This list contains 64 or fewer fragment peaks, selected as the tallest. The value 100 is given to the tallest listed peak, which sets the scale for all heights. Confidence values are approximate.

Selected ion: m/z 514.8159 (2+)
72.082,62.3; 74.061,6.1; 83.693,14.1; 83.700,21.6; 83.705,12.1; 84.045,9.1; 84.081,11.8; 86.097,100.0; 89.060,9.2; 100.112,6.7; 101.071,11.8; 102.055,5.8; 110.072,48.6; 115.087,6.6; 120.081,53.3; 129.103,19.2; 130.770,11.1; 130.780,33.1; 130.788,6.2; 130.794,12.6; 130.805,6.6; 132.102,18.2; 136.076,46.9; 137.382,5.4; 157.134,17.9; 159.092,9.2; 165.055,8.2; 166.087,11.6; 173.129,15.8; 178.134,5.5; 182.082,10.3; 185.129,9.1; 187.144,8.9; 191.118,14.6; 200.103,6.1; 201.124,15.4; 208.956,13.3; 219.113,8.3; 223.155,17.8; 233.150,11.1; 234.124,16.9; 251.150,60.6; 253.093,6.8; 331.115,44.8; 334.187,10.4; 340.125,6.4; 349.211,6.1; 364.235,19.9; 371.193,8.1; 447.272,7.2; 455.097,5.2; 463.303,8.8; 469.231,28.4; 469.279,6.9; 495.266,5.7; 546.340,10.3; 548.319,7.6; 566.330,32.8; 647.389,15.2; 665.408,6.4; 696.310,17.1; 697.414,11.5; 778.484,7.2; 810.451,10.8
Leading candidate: IHIVPHVTI
Assignment confidence: almost certain, 99%
PTMs: none | Calculated mass: 1027.6179 Da | Stretches of unproven order: I1-H2
Peak assignments: Imm-V at 72.082, Imm-T at 74.061, Imm-L/I at 86.097, Imm-H at 110.072, y1 at 132.102, internal-VT-28 at 173.129, internal-VT at 201.124, a2 at 223.155, y2 at 233.150, b2 at 251.150, internal-VPH at 334.187, b6^2+ at 349.211, b3 at 364.235, internal-HIVP at 447.272, b4 at 463.303, y4 at 469.279, y5-18 at 548.319, y5 at 566.330, y6-18 at 647.389, b6 at 697.414, y7 at 778.484

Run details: The sample originates from Homo sapiens. The sample: material: leukemic blasts; clinical group: acute myeloid leukemia; extract: MHC class I peptides. The peptides were analyzed without enzymatic digestion. The data come from Q Exactive HF.